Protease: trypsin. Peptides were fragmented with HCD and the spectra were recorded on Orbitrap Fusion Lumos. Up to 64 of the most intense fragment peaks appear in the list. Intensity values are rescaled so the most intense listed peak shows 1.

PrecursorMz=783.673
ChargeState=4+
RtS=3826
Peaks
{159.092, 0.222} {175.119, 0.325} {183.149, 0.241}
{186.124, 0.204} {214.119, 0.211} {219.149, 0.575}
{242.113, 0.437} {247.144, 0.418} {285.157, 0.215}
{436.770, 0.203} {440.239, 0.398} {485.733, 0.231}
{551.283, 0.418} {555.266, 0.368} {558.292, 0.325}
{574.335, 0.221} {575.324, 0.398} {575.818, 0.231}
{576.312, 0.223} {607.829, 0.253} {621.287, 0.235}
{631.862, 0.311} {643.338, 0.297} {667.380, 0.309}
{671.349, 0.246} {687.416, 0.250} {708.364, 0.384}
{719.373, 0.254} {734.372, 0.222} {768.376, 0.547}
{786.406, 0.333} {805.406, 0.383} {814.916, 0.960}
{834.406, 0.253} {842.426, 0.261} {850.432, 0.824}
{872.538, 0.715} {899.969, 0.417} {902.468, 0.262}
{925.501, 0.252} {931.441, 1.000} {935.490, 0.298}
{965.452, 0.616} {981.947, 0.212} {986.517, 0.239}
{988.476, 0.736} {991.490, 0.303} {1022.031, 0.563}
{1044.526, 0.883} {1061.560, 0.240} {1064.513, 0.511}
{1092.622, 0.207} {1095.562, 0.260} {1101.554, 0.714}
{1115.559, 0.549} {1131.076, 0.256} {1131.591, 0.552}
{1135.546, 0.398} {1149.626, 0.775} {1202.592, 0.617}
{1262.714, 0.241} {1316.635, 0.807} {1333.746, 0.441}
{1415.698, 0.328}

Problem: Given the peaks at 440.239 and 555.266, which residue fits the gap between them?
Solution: A residue mass of 115.027, that of aspartate (D), matches the observed gap of 115.027.

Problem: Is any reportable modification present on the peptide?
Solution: No modification to report.

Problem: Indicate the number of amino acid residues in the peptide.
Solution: It has 31 residues.

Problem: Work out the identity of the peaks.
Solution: 175.119 [y_1 +R], 440.239 [y_4 +AGH], 555.266 [y_5 +D], 768.376 [y_7 +NV], 931.441 [y_8 +Y], 1044.526 [y_9 +L], 1115.559 [y_10 +A], 558.292 [y_10^2+], 1202.592 [y_11 +S], 1316.635 [y_12 +N], 1415.698 [y_13 +V], 708.364 [y_13^2+], 786.406 [y_15^2+ +GV], 814.916 [y_16^2+ +G], 850.432 [y_17^2+ +A], 899.969 [y_18^2+ +V], 935.490 [y_19^2+ +A], 247.144 [b_2 +VF], 576.312 [b_5 +ESI], 1149.626 [b_11], 575.324 [b_11^2+], 1262.714 [b_12 +L], 631.862 [b_12^2+], 1333.746 [b_13 +A], 667.380 [b_13^2+], 986.517 [b_30^3+], 1061.560 [b_10-17], 1092.622 [b_23-17^2+], 219.149 [a_2], 186.124 [int(GK)], 214.119 [int(VN)], 285.157 [int(VAGG)]

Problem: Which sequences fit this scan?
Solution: VFESIGKFGLALAVAGGVVNSALYNVDAGHR
Confidence: 99%